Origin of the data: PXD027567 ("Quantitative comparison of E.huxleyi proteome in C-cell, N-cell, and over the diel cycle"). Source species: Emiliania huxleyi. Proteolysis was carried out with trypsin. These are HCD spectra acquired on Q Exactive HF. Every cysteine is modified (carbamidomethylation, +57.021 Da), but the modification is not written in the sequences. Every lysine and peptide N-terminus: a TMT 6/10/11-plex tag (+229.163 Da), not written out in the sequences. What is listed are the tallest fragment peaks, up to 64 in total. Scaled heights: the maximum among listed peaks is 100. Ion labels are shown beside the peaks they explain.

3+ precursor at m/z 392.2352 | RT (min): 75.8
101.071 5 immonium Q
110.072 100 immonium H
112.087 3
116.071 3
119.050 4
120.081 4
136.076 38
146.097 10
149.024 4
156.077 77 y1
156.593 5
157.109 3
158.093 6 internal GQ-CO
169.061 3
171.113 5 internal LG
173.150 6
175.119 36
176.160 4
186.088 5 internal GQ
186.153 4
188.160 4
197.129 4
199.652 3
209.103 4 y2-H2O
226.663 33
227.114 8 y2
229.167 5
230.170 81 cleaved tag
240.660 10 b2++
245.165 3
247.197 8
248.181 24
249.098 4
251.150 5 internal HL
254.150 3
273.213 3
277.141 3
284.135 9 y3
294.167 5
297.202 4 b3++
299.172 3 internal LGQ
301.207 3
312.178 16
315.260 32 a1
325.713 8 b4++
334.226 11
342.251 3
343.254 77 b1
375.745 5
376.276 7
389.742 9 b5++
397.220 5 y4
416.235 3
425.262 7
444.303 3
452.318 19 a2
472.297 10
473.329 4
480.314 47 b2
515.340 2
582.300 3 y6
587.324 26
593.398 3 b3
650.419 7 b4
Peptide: LHLGQLGAH
Match probability: 0.99
Modified residues: only the fixed ones
Precursor error: +1.4 ppm
Share of listed intensity explained: 62%
Precursor neutral mass: 1173.684 Da
Peptide ends: one end was not made by the enzyme
Residues the ladder does not order: none